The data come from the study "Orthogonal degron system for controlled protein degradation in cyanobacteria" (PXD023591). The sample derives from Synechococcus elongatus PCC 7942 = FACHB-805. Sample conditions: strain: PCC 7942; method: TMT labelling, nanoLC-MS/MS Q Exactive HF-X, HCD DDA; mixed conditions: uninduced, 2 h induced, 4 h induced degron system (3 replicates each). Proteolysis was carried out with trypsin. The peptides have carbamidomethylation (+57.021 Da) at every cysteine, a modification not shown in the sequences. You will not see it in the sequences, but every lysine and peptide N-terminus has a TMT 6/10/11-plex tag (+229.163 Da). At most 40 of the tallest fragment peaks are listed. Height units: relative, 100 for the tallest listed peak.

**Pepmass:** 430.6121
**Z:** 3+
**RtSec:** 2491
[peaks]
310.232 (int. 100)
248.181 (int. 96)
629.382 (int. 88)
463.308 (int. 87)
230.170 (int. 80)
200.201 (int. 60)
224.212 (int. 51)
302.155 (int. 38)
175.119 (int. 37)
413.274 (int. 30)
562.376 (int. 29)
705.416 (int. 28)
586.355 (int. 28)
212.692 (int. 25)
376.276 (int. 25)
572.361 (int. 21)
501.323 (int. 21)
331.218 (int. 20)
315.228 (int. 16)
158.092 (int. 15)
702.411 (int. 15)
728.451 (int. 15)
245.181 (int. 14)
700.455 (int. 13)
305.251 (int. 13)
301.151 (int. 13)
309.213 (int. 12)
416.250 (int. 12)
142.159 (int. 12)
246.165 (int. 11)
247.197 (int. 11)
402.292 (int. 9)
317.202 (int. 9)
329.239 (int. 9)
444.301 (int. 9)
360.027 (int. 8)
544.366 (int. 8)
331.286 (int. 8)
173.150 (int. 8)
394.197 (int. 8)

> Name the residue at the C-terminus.
K, lysine.

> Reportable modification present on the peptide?
Modifications to report: none.

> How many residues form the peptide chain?
9 residues in total.

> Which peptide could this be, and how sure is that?
TIGAGVVSK
Match confidence: almost certain
Other contenders: none

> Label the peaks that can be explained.
whole tag 230.17, b1 331.22, y1 376.28, b2 444.30, y2 463.31, b3 501.32, y3-H2O 544.37, y3 562.38, b4 572.36, b5 629.38, y5-H2O 700.46, b6 728.45

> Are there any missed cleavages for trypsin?
No site was missed.

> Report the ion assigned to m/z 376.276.
It is y1 at m/z 376.276: the last residue (K), charge 1+.

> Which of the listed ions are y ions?
y1, y2 and y3.

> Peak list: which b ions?
b1, b2, b3, b4, b5 and b6.